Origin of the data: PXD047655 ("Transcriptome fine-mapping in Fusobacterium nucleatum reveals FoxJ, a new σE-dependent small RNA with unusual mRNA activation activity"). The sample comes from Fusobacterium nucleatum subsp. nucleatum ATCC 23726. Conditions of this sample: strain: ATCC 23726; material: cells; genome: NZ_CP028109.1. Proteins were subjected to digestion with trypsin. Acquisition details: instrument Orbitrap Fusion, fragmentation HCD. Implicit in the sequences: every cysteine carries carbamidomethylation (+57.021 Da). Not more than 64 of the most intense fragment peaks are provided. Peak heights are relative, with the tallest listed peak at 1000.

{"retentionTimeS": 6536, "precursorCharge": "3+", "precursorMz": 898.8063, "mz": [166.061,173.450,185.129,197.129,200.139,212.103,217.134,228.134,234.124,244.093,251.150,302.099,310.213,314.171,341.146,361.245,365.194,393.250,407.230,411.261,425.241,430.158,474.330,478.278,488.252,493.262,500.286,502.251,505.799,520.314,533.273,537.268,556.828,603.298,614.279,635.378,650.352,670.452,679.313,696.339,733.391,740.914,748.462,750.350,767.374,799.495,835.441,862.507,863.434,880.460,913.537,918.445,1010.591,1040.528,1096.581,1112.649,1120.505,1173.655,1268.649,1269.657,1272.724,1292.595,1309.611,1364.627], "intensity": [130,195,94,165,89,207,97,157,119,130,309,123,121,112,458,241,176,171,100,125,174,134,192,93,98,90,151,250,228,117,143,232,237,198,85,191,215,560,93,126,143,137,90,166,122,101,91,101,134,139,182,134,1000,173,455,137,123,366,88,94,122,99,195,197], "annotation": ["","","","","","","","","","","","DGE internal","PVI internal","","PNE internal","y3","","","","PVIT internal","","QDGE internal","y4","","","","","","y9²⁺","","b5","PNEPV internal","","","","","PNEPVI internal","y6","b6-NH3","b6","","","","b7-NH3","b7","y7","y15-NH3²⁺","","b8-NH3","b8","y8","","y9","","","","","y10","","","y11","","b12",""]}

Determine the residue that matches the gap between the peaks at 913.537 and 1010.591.
Gap 97.054: proline (P), residue mass 97.053.

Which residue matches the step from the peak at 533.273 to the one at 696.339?
They sit 163.066 apart, and that matches tyrosine (Y) (residue mass 163.063).

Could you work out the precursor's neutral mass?
2693.397 Da, obtained as 3 × (m/z − 1.00728).

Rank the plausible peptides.
FTGNLYAIQDGEIVYPNEPVITIK (prob. 99%)

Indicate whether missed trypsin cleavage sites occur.
It has none.

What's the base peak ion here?
m/z 1010.591 = y9; the last 9 residues (PNEPVITIK), charge 1+.

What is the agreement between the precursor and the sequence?
Taking 898.8057 as the calculated m/z, the error equals +0.7 ppm.

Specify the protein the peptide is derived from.
Nicotinate phosphoribosyltransferase (pncB, D5RBZ8), residues 97 to 120.